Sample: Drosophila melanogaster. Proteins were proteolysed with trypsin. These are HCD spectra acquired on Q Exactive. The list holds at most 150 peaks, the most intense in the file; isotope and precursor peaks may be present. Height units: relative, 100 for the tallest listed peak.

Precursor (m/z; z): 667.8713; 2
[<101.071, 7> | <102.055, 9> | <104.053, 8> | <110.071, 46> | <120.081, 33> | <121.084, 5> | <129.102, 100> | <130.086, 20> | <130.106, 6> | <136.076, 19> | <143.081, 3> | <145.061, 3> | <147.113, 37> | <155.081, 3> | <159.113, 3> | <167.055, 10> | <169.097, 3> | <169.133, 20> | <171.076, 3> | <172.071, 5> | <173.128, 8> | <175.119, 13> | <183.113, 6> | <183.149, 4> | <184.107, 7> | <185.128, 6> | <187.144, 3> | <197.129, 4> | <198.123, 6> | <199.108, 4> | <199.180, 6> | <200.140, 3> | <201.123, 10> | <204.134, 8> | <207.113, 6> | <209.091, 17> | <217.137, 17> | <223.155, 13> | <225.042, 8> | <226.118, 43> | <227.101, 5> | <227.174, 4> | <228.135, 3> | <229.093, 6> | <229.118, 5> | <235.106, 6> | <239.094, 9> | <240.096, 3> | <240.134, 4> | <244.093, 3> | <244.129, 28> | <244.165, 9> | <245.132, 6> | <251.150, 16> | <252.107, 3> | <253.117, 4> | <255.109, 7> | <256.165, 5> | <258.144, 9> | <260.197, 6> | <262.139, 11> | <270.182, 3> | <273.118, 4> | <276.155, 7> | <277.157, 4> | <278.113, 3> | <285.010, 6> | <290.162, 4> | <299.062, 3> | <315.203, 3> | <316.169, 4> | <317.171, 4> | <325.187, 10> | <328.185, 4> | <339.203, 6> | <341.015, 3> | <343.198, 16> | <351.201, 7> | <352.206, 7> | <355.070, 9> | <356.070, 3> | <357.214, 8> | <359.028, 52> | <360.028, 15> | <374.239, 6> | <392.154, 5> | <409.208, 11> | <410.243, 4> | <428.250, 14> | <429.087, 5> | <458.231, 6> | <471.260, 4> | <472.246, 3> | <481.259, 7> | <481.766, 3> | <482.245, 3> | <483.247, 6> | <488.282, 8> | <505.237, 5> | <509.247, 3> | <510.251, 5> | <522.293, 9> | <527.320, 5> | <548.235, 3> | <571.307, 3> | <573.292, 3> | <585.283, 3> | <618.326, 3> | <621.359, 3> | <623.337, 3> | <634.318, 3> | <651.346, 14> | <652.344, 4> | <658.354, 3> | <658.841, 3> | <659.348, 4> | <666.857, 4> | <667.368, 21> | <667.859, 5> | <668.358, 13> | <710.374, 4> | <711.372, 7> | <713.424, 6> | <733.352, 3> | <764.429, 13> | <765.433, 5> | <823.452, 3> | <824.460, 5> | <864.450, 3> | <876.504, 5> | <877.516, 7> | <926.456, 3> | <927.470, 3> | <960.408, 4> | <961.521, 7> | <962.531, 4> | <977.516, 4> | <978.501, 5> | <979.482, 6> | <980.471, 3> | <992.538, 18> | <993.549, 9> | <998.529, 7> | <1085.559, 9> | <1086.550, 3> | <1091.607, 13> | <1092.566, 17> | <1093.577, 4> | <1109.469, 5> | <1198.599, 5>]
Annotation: 129.102: y(1)-18, 226.118: b(2)-18, 147.113: y(1), 244.129: b(2), 130.086: y(1)-17, 136.076: imm Y, 992.538: y(8), 343.198: b(3), 651.346: y(5), 764.429: y(6), 1091.607: y(9), 325.187: b(3)-18, 993.549: y(8)+i, 488.282: y(4), 357.214: y(3)-17, 877.516: y(7), 260.197: y(2), 374.239: y(3), 245.132: b(2)+i, 130.106: y(1)-18+i, 227.101: b(2)-17, 765.433: y(6)+i, 505.237: internal LYNN, 392.154: internal YNN, 328.185: internal VDI, 652.344: y(5)+i, 471.260: y(4)-17, 571.307: b(5), 315.203: a(3), 634.318: y(5)-17, 472.246: b(8)-18^2
Potential peptides:
- DKVDILYNNIK (0.99)
Chemical formula: C60H99N15O19
Precursor mass error: +2.9 ppm
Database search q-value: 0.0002
From protein: FACT complex subunit spt16 (dre4, Q8IRG6)
Protein positions: 701-711
Termini: one end was not made by the enzyme